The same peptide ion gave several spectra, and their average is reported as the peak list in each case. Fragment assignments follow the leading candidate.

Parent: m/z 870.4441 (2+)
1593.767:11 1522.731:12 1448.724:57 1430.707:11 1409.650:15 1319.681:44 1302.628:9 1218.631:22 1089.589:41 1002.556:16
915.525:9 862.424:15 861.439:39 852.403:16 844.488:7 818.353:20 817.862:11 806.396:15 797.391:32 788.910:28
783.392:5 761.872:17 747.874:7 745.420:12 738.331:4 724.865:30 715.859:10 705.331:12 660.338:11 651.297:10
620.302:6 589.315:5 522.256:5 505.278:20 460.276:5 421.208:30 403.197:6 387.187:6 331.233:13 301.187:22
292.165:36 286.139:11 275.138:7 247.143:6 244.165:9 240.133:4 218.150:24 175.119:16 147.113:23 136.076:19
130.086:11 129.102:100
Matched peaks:
y1-H2O	129.102
y1-NH3	130.086
immonium Y	136.076
y1	147.113
y2	218.150
b2-NH3	275.138
b2	292.165
y3	331.233
b3-H2O	403.197
b3	421.208
y4	460.276
b4	522.256
y5	589.315
b5	651.297
y12++	660.338
b12++	705.331
y13-H2O++	715.859
y13++	724.865
b6	738.331
y6	745.420
b13++	761.872
y14++	788.910
b14++	797.391
y7	844.488
p-H2O++	861.439
y8	915.525
y9	1002.556
y10	1089.589
y11	1218.631
y12	1319.681
b12	1409.650
y13-H2O	1430.707
y13	1448.724
b13	1522.731
b14	1593.767
Possible identities:
  YKETESSAVREELAK, probability 0.99
Modifications: none | Intensity explained: 79%

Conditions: Sample origin: Escherichia coli. Peptides were fragmented with HCD.